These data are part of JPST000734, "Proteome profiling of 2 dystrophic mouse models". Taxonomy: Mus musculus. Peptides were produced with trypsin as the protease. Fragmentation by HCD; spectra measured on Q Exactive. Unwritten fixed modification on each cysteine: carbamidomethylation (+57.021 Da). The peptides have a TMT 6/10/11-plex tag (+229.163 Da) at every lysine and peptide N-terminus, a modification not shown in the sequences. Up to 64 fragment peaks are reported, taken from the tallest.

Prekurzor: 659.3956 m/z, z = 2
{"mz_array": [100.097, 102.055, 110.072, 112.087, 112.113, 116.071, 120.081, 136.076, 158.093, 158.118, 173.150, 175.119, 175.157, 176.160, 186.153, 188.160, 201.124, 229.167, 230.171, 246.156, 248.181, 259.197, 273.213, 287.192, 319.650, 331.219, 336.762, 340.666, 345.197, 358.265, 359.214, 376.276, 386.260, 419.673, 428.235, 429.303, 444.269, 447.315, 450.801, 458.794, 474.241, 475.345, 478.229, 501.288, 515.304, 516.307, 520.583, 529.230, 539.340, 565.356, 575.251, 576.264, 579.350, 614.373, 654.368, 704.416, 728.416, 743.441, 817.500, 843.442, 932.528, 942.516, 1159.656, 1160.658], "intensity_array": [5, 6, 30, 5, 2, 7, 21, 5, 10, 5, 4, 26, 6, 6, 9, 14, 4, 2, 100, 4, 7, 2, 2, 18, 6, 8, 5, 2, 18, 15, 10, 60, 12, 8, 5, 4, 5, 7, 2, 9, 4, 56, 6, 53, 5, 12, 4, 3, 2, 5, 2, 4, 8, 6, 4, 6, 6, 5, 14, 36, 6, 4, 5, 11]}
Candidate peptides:
1. GVDLNDVK 99%
Formula: C52[13C]8H102N12[15N]2O18; Intensity explained: 54%; Protein match: Complement component C9 (C9, P06683); Protein's organism: Mus musculus; Observed mass: 1316.777 Da
Annotation:
ion	m/z
whole tag	230.171
a1	259.197
b1	287.192
a2	358.265
y1	376.276
b2	386.260
y2	475.345
b3	501.288
y7++	516.307
b4	614.373
y4	704.416
b5	728.416
y5	817.500
b6	843.442
y6	932.528
b7	942.516